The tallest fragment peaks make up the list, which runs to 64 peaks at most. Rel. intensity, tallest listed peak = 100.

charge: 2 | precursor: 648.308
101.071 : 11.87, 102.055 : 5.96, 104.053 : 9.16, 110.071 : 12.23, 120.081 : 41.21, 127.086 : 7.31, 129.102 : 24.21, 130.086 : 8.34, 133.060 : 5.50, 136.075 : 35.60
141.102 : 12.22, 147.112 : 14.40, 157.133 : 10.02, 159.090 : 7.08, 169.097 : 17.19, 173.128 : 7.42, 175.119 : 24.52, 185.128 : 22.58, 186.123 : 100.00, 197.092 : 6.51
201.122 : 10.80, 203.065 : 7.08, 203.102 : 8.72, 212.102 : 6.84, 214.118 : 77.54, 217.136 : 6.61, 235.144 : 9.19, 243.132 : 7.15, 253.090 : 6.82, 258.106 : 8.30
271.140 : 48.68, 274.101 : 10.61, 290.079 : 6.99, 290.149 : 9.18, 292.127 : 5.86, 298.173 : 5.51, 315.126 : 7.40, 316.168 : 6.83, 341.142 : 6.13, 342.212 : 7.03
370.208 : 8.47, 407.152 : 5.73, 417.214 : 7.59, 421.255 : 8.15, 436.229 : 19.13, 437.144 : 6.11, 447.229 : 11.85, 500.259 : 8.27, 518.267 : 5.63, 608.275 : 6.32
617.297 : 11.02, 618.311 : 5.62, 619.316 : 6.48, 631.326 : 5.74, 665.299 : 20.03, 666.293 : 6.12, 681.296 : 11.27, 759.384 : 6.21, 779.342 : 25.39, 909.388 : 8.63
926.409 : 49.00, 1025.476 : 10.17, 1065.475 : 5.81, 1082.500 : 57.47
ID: NVGVFNGGDFNR
Probability: 99%
Competing matches: none
PTMs: none | Intensity explained: 54% | Backbone bonds with an ion: 8 of 11 | Measured neutral mass: 1294.601 Da | Order not shown by the fragments: N1-V2, G8-D9, F10-N11
Fragment matches: [(175.119, "y1"), (436.229, "y3"), (608.275, "y5"), (665.299, "y6"), (779.342, "y7"), (926.409, "y8"), (1025.476, "y9"), (1082.500, "y10"), (214.118, "b2"), (271.140, "b3"), (370.208, "b4"), (909.388, "y8-NH3"), (1065.475, "y10-NH3"), (197.092, "b2-NH3"), (186.123, "a2"), (342.212, "a4"), (120.081, "imm F")]

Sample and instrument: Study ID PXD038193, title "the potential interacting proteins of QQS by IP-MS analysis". In terms of species, the sample is from Arabidopsis thaliana. Conditions of this sample: material: anthers; time: flower stage 12-15; genotype: QQS overexpression (35S:QQS-GFP); extract: anti-GFP immunoprecipitation. Enzyme used for proteolysis: trypsin. Spectra were acquired by HCD fragmentation; the instrument was LTQ.